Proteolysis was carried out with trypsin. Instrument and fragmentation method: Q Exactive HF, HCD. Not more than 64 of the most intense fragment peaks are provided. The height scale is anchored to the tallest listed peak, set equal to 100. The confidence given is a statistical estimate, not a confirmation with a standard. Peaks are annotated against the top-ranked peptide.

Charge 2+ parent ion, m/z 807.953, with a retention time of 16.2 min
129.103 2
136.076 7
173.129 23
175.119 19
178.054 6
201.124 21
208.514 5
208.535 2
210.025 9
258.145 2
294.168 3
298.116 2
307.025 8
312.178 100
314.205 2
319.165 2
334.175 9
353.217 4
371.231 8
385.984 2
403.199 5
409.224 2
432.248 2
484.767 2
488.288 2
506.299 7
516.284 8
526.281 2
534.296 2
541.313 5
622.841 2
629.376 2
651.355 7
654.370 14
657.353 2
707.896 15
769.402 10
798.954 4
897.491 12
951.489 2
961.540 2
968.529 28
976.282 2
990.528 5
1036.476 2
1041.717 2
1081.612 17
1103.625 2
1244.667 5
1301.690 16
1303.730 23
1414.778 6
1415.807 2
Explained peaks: 136.076 = immonium Y, 173.129 = a2, 175.119 = y1, 201.124 = b2, 294.168 = y2-H2O, 312.178 = y2, 314.205 = b3, 334.175 = int(LGY), 353.217 = b4-H2O, 371.231 = b4, 484.767 = y8++, 506.299 = a5, 516.284 = b5-H2O, 526.281 = y4, 534.296 = b5, 541.313 = y9++, 622.841 = y10++, 629.376 = b6-H2O, 651.355 = y11++, 654.370 = y5, 707.896 = y12++, 769.402 = y6, 798.954 = precursor-H2O++, 897.491 = y7, 951.489 = y8-NH3, 961.540 = b9, 968.529 = y8, 1081.612 = y9, 1244.667 = y10, 1301.690 = y11, 1303.730 = b12, 1414.778 = y12
Peptide call: SILGYLAKDKVDHR [confident, 99%]
Molecular formula: C72H119N21O21; Intensity explained: 86%; Backbone bonds with an ion: 11 of 13; Precursor neutral mass: 1613.891 Da; Order taken from the database: S1-I2, V11-D12